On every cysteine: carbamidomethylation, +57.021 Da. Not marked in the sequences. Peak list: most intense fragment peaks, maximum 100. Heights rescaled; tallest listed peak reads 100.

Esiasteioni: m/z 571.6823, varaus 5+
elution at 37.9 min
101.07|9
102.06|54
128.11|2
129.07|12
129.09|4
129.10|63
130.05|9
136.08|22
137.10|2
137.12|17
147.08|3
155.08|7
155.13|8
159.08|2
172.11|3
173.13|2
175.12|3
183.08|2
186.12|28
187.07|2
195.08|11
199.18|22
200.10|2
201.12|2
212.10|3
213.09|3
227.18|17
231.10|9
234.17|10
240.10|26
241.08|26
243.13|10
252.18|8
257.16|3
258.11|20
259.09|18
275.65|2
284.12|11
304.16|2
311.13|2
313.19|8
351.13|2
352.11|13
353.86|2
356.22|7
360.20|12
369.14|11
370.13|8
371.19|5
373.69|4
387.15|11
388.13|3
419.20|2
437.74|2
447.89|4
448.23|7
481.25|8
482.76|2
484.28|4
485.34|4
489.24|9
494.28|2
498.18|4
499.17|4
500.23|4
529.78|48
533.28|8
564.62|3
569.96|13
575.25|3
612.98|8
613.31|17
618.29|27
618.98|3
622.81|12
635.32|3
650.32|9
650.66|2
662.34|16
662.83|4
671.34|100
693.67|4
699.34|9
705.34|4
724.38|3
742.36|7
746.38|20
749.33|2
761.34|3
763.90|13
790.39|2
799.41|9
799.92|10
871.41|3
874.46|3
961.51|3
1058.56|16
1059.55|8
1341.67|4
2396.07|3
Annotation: y(2) +AG = 147.08, y(4) +GR = 360.20, y(5) +E = 489.24, y(6) +E = 618.29, y(7) +K = 746.38, y(7)²⁺ = 373.69, y(8) +K = 874.46, y(8)²⁺ = 437.74, y(9) +S = 961.51, y(9)²⁺ = 481.25, y(10) +P = 1058.56, y(10)²⁺ = 529.78, y(12)²⁺ +GE = 622.81, y(13) +P = 1341.67, y(13)²⁺ = 671.34, y(13)³⁺ = 447.89, y(15)²⁺ +GK = 763.90, y(16)²⁺ +A = 799.41, y(16)³⁺ = 533.28, y(18)³⁺ +EQ = 618.98, b(2) +IL = 227.18, b(3) +E = 356.22, b(4) +Q = 484.28, b(5) +E = 613.31, b(6) +E = 742.36, b(7) +E = 871.41, y(2)-H2O = 129.07, y(13)-H2O²⁺ = 662.34, y(13)-NH3²⁺ = 662.83, a(2) = 199.18, int. PG = 155.08, int. GE-CO = 159.08, int. QA-CO = 172.11, int. GK = 186.12, int. GE = 187.07, int. QA = 200.10, int. EE-CO = 231.10, int. EQ-H2O = 240.10, int. EE-H2O = 241.08, int. LE = 243.13, int. AGK = 257.16, int. EQ = 258.11, int. EE = 259.09, int. PGE = 284.12, int. PSK = 313.19, int. EQE-H2O = 369.14, int. EEE-H2O = 370.13, int. LEQ = 371.19, int. EQE = 387.15, int. EEE = 388.13, int. LEQE = 500.23, imm(Q) = 101.07, imm(E) = 102.06
Peptide call: ILEQEEEEEQAGKPGEPSKKEEGRAG
Conf.: 99%
Runners-up: none in contention
Bond coverage: 19 of 25 | Protein: Serrate RNA effector molecule homolog (SRRT, Q9BXP5) | Position in protein: 267-292

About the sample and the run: Origin (species): Homo sapiens. Sample details: material: breast tumour tissue (FFPE) spiked with super-SILAC mix. Fragmentation | HCD.